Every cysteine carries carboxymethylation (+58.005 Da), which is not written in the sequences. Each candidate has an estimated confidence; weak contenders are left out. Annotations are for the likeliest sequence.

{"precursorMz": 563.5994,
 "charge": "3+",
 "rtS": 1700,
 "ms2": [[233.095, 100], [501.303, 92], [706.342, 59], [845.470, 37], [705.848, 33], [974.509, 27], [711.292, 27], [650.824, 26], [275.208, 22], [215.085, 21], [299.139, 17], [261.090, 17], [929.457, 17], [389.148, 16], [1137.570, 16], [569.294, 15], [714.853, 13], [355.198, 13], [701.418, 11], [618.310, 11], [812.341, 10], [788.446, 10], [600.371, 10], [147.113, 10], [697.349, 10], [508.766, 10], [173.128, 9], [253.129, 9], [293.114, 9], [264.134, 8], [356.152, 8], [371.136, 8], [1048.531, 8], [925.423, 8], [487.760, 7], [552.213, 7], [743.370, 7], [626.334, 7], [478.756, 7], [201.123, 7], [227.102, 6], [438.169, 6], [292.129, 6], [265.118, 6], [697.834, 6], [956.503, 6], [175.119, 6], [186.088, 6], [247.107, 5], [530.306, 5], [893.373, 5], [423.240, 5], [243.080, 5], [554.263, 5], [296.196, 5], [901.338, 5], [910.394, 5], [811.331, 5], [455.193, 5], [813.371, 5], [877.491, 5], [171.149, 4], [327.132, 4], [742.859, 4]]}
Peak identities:
y1	147.113
y2	275.208
y4	501.303
y5	600.371
y6	701.418
y7	788.446
y8	845.470
y8^2	423.240
y9	974.509
y9^2	487.760
y10	1137.570
y10^2	569.294
y11^2	650.824
y12^2	714.853
b2	261.090
b3	389.148
b4	552.213
b7	901.338
y9-H2O	956.503
y9-H2O^2	478.756
y12-H2O^2	705.848
y12-NH3^2	706.342
b2-H2O	243.080
b3-H2O	371.136
a2	233.095
int. TV-CO	173.128
int. TV	201.123
int. PE	227.102
int. QY-CO	264.134
int. YE-CO	265.118
int. QY	292.129
int. YE	293.114
int. YY-CO	299.139
int. YY	327.132
int. PEK	355.198
int. QYY	455.193
int. VQYY	554.263
Matches:
- CVQYYEGSTVPEKK, 99%
Modified residues: only the fixed ones | Precursor error: +0.0 ppm | Intensity explained: 75% | Backbone bonds with an ion: 11 of 13 | Order taken from the database: C1-V2, P11-E12

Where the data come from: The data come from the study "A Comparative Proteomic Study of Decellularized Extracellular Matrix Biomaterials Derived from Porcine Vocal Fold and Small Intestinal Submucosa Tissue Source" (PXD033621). Species: Sus scrofa. Experimental condition: material: vocal fold; treatment: native (not decellularized). Proteins were digested with trypsin. The mass spectrometer used for acquisition was Orbitrap Fusion.